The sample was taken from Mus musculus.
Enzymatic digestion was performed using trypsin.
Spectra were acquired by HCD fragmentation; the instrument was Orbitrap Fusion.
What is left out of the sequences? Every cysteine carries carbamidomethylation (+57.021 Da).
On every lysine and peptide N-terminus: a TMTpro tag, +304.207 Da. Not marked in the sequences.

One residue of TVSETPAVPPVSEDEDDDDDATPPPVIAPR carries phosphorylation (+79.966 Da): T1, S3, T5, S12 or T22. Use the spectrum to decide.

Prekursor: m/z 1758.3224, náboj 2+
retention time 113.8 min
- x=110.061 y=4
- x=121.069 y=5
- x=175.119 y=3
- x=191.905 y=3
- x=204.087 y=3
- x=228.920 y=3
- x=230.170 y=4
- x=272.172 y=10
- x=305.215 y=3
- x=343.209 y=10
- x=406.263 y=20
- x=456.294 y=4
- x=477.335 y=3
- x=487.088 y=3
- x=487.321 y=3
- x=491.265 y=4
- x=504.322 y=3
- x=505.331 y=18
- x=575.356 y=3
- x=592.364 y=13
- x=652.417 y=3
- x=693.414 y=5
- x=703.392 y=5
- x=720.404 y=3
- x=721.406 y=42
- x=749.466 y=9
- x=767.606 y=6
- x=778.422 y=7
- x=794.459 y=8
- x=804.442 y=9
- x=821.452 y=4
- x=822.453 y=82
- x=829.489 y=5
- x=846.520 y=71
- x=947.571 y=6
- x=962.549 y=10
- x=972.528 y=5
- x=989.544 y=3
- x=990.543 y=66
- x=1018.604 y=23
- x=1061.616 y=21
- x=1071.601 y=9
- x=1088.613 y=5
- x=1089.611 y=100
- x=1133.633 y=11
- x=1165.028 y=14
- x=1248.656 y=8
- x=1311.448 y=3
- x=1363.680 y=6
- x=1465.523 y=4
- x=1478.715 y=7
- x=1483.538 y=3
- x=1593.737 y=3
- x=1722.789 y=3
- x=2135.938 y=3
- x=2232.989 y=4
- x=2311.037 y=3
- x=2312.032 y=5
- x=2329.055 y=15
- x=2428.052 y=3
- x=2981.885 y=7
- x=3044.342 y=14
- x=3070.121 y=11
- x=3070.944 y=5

The site turns out to be S12: TVSETPAVPPVS[Phospho]EDEDDDDDATPPPVIAPR. b5 at 822.453, b7 at 990.543 and b8 at 1089.611: consistent with S12, not with T5. The ions b5 at 822.453, b7 at 990.543 and b8 at 1089.611 fit S12 and not S3. Fits S12, not T22: y10 at 1018.604, y11 at 1133.633 and y12 at 1248.656.

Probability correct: 0.99
Ions assigned: 1089.611 (b8) | 822.453 (b5) | 846.520 (y8) | 990.543 (b7) | 721.406 (b4) | 1018.604 (y10) | 1061.616 (a8) | 406.263 (b1) | 505.331 (b2) | 2329.055 (y22-98) | 1165.028 (y22-98^2) | 592.364 (b3) | 1133.633 (y11) | 272.172 (y2) | 343.209 (y3) | 962.549 (a7) | 804.442 (b5-18) | 749.466 (y7) | 1071.601 (b8-18) | 1248.656 (y12) | 794.459 (a5) | 1478.715 (y14) | 1363.680 (y13) | 947.571 (y9) | 829.489 (y8-17) | 703.392 (b4-18) | 693.414 (a4) | 972.528 (b7-18) | 456.294 (y4) | 487.321 (b2-18) | 1722.789 (y16) | 175.119 (y1) | 1593.737 (y15) | 575.356 (internal PPPVIA) | 477.335 (a2) | 652.417 (y6) | 305.215 (intact tag)